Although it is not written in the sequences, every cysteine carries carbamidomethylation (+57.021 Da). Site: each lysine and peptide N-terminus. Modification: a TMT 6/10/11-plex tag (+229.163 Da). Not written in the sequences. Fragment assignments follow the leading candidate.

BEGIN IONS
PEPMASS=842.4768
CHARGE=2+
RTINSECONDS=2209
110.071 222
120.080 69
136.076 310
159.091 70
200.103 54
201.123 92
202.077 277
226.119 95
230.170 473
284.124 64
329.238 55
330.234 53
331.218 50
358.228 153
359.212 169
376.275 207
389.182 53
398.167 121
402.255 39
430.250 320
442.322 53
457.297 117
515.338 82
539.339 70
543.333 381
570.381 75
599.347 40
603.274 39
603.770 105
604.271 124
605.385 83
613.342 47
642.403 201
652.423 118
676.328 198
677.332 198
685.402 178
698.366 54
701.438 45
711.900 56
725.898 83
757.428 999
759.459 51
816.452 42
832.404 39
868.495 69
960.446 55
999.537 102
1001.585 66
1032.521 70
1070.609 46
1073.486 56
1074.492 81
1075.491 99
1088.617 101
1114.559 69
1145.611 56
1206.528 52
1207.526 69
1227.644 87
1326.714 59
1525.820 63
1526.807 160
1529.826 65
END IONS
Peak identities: y1 = 376.275, y2 = 539.339, y3 = 652.423, y5 = 868.495, y6 = 999.537, y7 = 1114.559, y8 = 1227.644, y9 = 1326.714, b1 = 358.228, b2 = 457.297, b3 = 570.381, b4 = 685.402, b5 = 816.452, b7 = 1032.521, b8 = 1145.611, a1 = 330.234, immonium Y = 136.076, intact tag = 230.170
Call: QVIDMSELYK (0.99)
Modified residues: only the fixed ones; Molecular formula: C70[13C]8H128N14[15N]2O22S; Precursor error: +4.2 ppm; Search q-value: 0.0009; Protein: tRNA-specific 2-thiouridylase MnmA (mnmA, A0AAD0YXP4); Position in protein: 67-76; Neutral mass: 1682.939 Da

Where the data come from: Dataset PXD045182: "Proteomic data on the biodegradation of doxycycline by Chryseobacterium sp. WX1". Organism of origin: Chryseobacterium sp. P567. Sample details: strain: WX1; material: cells; time: 24 h; medium: doxycycline degradation medium. Digestion: trypsin. The measurements used Orbitrap Exploris 480 as the mass spectrometer and HCD for fragmentation.